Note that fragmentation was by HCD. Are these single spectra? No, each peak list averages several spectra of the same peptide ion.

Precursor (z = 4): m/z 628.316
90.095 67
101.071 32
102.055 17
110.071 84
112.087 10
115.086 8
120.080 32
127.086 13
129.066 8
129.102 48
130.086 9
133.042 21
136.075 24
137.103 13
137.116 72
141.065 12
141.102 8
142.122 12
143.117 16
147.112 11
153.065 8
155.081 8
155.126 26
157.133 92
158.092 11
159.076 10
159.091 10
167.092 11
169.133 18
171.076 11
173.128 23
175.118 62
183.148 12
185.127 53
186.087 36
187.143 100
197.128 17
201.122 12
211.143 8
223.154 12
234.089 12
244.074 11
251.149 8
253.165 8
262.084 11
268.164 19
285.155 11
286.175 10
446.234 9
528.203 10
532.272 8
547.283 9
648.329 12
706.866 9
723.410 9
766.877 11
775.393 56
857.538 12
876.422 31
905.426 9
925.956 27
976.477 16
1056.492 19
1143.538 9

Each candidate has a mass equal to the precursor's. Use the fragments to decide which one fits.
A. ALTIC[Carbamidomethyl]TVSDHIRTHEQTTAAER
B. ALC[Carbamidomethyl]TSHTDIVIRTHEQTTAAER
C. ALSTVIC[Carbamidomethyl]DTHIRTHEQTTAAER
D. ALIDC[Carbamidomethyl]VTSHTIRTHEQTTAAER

Choice A (ALTIC[Carbamidomethyl]TVSDHIRTHEQTTAAER). Match counts for b and y ions: 14 for A, 8 for B, 9 for C and 8 for D.

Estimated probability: 0.99
Matched peaks:
  101.071 imm. Q
  102.055 imm. E
  110.071 imm. H
  112.087 imm. R-NH3
  133.042 imm. C(cam)
  157.133 a2
  158.092 y1-NH3
  175.118 y1
  185.127 b2
  268.164 b3-H2O
  286.175 b3
  446.234 y4
  547.283 y5
  648.329 y6
  706.866 y12^2+
  766.877 y13-NH3^2+
  775.393 y13^2+
  876.422 y15^2+
  905.426 y8
  925.956 y16^2+
  976.477 y17^2+
  1056.492 y18^2+
  1143.538 y10